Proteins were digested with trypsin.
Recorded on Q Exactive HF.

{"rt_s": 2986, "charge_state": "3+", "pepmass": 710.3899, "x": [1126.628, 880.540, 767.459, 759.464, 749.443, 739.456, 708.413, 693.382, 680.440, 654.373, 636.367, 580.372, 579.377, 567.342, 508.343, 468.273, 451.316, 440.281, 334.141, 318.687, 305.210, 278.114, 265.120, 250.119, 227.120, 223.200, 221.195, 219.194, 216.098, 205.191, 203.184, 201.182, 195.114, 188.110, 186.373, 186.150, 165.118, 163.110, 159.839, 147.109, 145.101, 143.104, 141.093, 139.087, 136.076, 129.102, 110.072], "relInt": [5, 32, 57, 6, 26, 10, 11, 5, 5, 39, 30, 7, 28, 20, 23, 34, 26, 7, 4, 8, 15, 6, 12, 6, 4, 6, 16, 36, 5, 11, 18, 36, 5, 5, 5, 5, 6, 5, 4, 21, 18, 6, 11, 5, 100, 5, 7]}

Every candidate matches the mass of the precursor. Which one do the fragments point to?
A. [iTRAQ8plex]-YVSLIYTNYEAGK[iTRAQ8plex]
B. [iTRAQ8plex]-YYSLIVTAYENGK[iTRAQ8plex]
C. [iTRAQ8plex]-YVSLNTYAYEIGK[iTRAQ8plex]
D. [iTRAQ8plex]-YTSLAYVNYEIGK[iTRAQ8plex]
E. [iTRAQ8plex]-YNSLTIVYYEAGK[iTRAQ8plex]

A fits best. Ion types: b and y; matched: 9 for A, 3 for B, 6 for C, 4 for D and 5 for E.

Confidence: near certain, 99%
Assigned peaks:
451.316,y1
508.343,y2
579.377,y3
708.413,y4
468.273,b1
567.342,b2
654.373,b3
767.459,b4
880.540,b5
636.367,b3-H2O
749.443,b4-H2O
1126.628,b7-H2O
440.281,a1
216.098,internal-TN
250.119,internal-NY-CO
265.120,internal-YT
278.114,internal-NY
136.076,Y immonium
305.210,tag ion